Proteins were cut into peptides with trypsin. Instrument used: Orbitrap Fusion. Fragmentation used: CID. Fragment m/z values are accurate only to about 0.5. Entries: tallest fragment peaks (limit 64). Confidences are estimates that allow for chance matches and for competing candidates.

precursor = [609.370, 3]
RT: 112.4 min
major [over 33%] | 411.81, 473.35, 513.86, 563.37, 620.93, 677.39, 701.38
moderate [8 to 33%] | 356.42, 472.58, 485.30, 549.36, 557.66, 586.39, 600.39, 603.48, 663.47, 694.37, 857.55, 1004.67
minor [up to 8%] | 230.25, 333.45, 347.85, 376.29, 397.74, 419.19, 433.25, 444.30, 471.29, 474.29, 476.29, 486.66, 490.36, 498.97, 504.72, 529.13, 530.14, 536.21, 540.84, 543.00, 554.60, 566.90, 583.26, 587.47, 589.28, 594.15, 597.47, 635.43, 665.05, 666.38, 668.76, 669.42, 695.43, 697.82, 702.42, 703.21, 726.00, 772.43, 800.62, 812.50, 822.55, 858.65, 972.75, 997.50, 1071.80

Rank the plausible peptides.
[TMT6plex]-TILHQFGVDLPK[TMT6plex]
Confidence: confident, 99%

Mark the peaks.
347.85 [b4^2] | 376.29 [y1] | 411.81 [b5^2] | 444.30 [b2] | 473.35 [y2] | 474.29 [y2 M+1] | 485.30 [b6^2] | 513.86 [b7^2] | 557.66 [b3 or y8-H2O^2] | 563.37 [b8^2] | 566.90 [y8^2] | 586.39 [y3] | 587.47 [y3 M+1] | 603.48 [precursor-H2O^3] | 620.93 [b9^2] | 677.39 [b10^2] | 694.37 [b4] | 695.43 [b4 M+1] | 701.38 [y4] | 702.42 [y4 M+1] | 726.00 [b11^2] | 800.62 [y5] | 822.55 [b5] | 857.55 [y6] | 858.65 [y6 M+1] | 1004.67 [y7]

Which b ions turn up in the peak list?
b2, b4, b5, b6, b7, b8, b9, b10 and b11.

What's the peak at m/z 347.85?
m/z 347.85: b4^2, the first 4 residues (TILH), charge 2+.

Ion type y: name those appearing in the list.
y1, y2, y3, y4, y5, y6, y7 and y8.

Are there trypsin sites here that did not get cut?
No, none.